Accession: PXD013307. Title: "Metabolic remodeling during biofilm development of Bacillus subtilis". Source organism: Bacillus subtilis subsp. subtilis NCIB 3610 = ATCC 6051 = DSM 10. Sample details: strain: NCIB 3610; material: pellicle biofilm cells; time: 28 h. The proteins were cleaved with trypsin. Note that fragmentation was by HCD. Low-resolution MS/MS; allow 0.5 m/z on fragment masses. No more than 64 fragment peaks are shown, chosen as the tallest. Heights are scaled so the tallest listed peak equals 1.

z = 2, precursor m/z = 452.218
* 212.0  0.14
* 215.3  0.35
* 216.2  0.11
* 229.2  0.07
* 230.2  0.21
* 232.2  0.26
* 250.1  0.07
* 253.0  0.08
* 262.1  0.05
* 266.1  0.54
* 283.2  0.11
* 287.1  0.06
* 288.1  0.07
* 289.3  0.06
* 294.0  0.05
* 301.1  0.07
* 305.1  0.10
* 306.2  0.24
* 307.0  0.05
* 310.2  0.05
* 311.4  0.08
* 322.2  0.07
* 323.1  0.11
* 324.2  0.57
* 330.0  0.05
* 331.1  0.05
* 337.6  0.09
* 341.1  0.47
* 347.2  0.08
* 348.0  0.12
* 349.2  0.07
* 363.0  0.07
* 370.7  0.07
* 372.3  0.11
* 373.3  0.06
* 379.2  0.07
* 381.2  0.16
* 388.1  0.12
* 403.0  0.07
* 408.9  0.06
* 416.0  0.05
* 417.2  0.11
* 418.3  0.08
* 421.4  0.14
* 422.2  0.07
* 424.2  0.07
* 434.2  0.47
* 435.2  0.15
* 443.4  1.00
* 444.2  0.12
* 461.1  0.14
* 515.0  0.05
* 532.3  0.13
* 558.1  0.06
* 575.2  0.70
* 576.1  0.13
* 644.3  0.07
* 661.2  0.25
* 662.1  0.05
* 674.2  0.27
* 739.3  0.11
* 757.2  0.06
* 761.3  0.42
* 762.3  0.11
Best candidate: AASVNNDGR (confidence 99%)
Mods: none; Formula: C34H58N14O15; Calculated mass: 902.4206 Da; Matched intensity: 37%; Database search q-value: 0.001; Organism: Bacillus subtilis; Neutral mass: 902.421 Da; Residues the ladder does not order: G8-R9
Labelled peaks:
* 212.0  0.14 (b3-H2O)
* 215.3  0.35 (?)
* 216.2  0.11 (?)
* 229.2  0.07 (?)
* 230.2  0.21 (b3)
* 232.2  0.26 (y2)
* 250.1  0.07 (?)
* 253.0  0.08 (?)
* 262.1  0.05 (?)
* 266.1  0.54 (?)
* 283.2  0.11 (?)
* 287.1  0.06 (?)
* 288.1  0.07 (?)
* 289.3  0.06 (?)
* 294.0  0.05 (?)
* 301.1  0.07 (?)
* 305.1  0.10 (?)
* 306.2  0.24 (?)
* 307.0  0.05 (?)
* 310.2  0.05 (?)
* 311.4  0.08 (?)
* 322.2  0.07 (?)
* 323.1  0.11 (?)
* 324.2  0.57 (?)
* 330.0  0.05 (y3-NH3)
* 331.1  0.05 (?)
* 337.6  0.09 (y6^2)
* 341.1  0.47 (?)
* 347.2  0.08 (y3)
* 348.0  0.12 (?)
* 349.2  0.07 (?)
* 363.0  0.07 (?)
* 370.7  0.07 (?)
* 372.3  0.11 (?)
* 373.3  0.06 (?)
* 379.2  0.07 (?)
* 381.2  0.16 (y7^2)
* 388.1  0.12 (?)
* 403.0  0.07 (?)
* 408.9  0.06 (?)
* 416.0  0.05 (?)
* 417.2  0.11 (?)
* 418.3  0.08 (?)
* 421.4  0.14 (?)
* 422.2  0.07 (?)
* 424.2  0.07 (?)
* 434.2  0.47 (?)
* 435.2  0.15 (?)
* 443.4  1.00 (prec-H2O^2)
* 444.2  0.12 (?)
* 461.1  0.14 (y4)
* 515.0  0.05 (?)
* 532.3  0.13 (?)
* 558.1  0.06 (?)
* 575.2  0.70 (y5)
* 576.1  0.13 (y5 M+1)
* 644.3  0.07 (?)
* 661.2  0.25 (?)
* 662.1  0.05 (?)
* 674.2  0.27 (y6)
* 739.3  0.11 (?)
* 757.2  0.06 (?)
* 761.3  0.42 (y7)
* 762.3  0.11 (y7 M+1)